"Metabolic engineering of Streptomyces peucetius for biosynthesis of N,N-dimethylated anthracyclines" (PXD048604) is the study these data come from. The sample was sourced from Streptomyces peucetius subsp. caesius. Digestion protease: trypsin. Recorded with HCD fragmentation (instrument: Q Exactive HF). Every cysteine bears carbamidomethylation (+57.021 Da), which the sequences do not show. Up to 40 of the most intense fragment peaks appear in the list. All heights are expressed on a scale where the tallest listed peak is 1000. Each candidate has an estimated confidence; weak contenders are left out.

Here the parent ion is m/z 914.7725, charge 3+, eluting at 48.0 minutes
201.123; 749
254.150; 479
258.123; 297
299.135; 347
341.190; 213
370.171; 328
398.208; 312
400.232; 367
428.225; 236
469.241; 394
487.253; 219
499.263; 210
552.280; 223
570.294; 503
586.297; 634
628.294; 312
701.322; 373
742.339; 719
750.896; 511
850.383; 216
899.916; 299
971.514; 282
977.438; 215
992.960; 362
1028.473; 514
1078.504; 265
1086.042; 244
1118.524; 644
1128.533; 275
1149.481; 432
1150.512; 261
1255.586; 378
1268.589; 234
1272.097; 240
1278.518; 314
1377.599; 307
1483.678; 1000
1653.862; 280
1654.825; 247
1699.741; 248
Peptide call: VTASGATVAWVTDPMHGNTFEAASGHK
ID confidence: high, 99%
Explained intensity: 60%
Bonds covered: 13 of 26
From protein: Phospho-2-dehydro-3-deoxyheptonate aldolase (OGH68_09270, A0ABY6I3V9)
Residues: 341-367
Organism: Streptomyces peucetius
Fragment ions: y14 at 1483.678, b2 at 201.123, y14++ at 742.339, y11 at 1118.524, y19++ at 1028.473, y6 at 570.294, b3-H2O at 254.150, b6-H2O at 469.241, y12 at 1255.586, y18++ at 992.960, b5-H2O at 398.208, y12++ at 628.294, y17++ at 899.916, internal AW at 258.123, y21++ at 1128.533, b21-NH3++ at 1078.504, y16 at 1699.741, y4 at 428.225, b6 at 487.253, y16++ at 850.383, y3 at 341.190, y5 at 499.263